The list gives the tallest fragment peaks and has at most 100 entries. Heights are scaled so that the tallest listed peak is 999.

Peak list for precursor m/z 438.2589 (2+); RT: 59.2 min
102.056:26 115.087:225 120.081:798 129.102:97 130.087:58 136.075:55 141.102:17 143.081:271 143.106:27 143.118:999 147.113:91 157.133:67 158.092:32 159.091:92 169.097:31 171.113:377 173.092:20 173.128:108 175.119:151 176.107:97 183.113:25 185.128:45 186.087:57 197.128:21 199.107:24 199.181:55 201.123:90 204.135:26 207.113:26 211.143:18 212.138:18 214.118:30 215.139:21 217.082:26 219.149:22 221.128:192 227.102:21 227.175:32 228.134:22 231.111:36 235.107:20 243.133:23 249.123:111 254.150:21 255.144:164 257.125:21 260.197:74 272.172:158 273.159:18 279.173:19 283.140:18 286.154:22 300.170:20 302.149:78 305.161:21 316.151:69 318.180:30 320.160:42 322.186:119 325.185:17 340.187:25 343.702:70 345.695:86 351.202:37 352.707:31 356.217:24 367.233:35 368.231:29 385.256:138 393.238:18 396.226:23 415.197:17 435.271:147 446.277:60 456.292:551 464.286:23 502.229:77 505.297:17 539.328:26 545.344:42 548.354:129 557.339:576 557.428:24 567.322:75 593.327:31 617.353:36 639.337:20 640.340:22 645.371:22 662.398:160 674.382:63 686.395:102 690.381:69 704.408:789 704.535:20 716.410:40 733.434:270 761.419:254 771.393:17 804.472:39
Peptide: AAANLIFR, 0.99
Calculated mass: 874.5025 Da
Precursor mass error: +0.9 ppm
Share of listed intensity explained: 25%
Bond coverage: 7 of 7
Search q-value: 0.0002
What each peak is: 115.087 is a2; 120.081 is Imm-F; 143.081 is b2; 158.092 is y1-17; 175.119 is y1; 214.118 is b3; 257.125 is internal-AAN; 305.161 is y2-17; 322.186 is y2; 435.271 is y3; 548.354 is y4; 645.371 is y5-17; 662.398 is y5; 716.410 is y6-17; 733.434 is y6; 804.472 is y7

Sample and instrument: The sample originates from Marchantia polymorpha. Conditions of this sample: run type: fraction series; material: thallus with rhizoids; pooled conditions: Tak-1, Tak-2, Mpfer-1, Mpmri-1; extract: strong cation exchange fractionation; fraction: SCX fraction 7. Digested with trypsin. Fragmentation: HCD; instrument: Q Exactive Plus.